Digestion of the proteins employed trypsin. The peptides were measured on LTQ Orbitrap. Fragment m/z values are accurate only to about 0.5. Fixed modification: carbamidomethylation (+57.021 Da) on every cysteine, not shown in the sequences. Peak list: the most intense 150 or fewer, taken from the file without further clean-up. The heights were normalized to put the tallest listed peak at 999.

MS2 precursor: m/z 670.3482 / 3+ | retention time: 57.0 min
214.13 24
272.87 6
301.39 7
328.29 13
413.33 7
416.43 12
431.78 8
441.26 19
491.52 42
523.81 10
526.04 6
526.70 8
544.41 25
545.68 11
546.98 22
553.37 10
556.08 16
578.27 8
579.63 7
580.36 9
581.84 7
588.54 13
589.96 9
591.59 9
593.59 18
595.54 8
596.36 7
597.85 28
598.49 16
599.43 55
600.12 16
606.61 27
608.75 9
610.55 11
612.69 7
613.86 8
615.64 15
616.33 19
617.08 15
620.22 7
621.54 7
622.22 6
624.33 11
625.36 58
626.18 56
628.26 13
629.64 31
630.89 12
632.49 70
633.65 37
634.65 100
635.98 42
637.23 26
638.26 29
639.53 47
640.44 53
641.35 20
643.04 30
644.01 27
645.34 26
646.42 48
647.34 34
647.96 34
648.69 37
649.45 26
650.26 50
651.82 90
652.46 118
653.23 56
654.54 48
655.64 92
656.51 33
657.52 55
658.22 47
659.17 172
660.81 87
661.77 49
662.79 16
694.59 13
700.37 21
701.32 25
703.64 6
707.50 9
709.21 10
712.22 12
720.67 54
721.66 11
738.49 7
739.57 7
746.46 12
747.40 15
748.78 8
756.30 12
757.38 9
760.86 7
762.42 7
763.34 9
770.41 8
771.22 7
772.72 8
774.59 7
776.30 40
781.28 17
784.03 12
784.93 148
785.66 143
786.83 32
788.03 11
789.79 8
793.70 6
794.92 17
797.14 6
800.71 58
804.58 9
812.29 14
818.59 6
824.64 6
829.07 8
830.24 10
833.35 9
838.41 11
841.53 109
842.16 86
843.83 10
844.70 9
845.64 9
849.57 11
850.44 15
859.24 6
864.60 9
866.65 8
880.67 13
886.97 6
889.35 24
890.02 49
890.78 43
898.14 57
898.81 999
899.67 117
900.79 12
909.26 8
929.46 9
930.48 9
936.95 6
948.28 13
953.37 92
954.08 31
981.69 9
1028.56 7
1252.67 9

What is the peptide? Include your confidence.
{"NVNIEDITEPKPDKPSGR": "99%"}

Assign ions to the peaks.
544.41 (y5), 659.17 (y6), 491.52 (y9++), 720.67 (y13++), 784.93 (y14++), 841.53 (y15++), 898.81 (y16++)

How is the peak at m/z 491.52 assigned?
What appears at m/z 491.52 is y9++, namely the last 9 residues (PKPDKPSGR), charge 2+.

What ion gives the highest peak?
The identity of the m/z 898.81 peak is y16++: the last 16 residues (NIEDITEPKPDKPSGR), charge 2+.

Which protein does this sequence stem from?
Protein ESC2 (ESC2, Q06340), residues 92 to 109.